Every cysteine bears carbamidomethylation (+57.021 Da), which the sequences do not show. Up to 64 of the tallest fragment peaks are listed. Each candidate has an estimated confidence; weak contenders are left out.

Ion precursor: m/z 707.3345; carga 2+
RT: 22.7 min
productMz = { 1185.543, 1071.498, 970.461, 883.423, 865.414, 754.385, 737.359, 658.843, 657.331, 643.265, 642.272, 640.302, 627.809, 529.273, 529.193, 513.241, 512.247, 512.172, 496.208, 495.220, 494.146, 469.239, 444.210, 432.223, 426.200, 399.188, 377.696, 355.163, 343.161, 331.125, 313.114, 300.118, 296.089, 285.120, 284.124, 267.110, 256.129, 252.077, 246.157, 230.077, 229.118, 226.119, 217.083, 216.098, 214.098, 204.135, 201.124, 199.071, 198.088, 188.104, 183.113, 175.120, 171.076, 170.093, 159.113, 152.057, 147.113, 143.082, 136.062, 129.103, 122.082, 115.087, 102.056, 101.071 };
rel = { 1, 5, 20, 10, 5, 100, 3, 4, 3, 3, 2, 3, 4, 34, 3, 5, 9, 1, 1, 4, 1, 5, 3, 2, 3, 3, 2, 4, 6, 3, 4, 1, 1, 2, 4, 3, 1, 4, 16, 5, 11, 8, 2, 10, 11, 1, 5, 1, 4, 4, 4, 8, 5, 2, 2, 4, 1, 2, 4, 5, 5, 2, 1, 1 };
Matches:
* LDNTSEPQPGEAR, 99%
Modifications: none; Elemental formula: C57H92N18O24; Monoisotopic mass: 1412.6532 Da; Precursor error: +0.9 ppm; Share of listed intensity explained: 77%
Peaks accounted for: Imm-Q at 101.071 | Imm-E at 102.056 | y1 at 175.120 | int. NT-CO at 188.104 | int. NT-H2O at 198.088 | int. SE-H2O at 199.071 | a2 at 201.124 | int. NT at 216.098 | int. SE at 217.083 | int. PQ at 226.119 | b2 at 229.118 | int. DN at 230.077 | y2 at 246.157 | int. PGE at 284.124 | int. DNT-H2O at 313.114 | int. DNT at 331.125 | b3 at 343.161 | int. EPQ at 355.163 | y7^2 at 377.696 | b4-H2O at 426.200 | y4 at 432.223 | b4 at 444.210 | y5-NH3 at 512.247 | y5 at 529.273 | y6-NH3 at 640.302 | b6-H2O at 642.272 | b6-NH3 at 643.265 | y6 at 657.331 | y7-NH3 at 737.359 | y7 at 754.385 | y8-H2O at 865.414 | y8 at 883.423 | y9 at 970.461 | y10 at 1071.498 | y11 at 1185.543

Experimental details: The sample material stems from Homo sapiens. Sample conditions: material: primary macrophages; treatment: uninfected; time: 6 h; extract: phosphopeptide enrichment (iron affinity); method: Q Exactive positive DDA top10 HCD, 110 min gradient. Frag. method: HCD.